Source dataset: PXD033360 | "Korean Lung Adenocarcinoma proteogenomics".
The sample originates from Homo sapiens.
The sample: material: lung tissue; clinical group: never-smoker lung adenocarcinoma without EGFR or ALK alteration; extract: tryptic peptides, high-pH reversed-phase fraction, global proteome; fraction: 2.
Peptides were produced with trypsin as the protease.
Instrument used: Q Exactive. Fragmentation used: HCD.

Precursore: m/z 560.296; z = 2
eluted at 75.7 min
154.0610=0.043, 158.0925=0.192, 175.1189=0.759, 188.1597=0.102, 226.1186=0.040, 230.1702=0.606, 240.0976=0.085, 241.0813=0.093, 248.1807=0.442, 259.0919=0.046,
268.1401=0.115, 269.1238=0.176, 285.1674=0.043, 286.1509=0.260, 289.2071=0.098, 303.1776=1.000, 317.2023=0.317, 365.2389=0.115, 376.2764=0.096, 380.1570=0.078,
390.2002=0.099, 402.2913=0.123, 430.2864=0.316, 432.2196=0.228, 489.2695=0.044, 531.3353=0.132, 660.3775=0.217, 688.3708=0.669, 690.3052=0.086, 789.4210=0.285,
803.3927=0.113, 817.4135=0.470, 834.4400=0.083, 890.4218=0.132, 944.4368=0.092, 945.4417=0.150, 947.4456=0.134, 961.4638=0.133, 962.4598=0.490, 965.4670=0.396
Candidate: (tmt)-SLEEEQR
Certainty: probable, 95%
Chemical formula: C43[13C]4H79N12[15N]O18 | Theoretical neutral mass: 1118.5771 Da | Bonds covered: 5 of 6 | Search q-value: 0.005 | Observed mass: 1118.577 Da | Residues whose order the peaks leave open: none
Peak assignments: y1-NH3 158.0925, y1 175.1189, cleaved tag 230.1702, internal-EE-H2O 241.0813, internal-EE 259.0919, y2-H2O 285.1674, y2-NH3 286.1509, a1 289.2071, y2 303.1776, b1 317.2023, a2 402.2913, b2 430.2864, y3 432.2196, a3 531.3353, a4 660.3775, b4 688.3708, y5 690.3052, a5 789.4210, y6 803.3927, b5 817.4135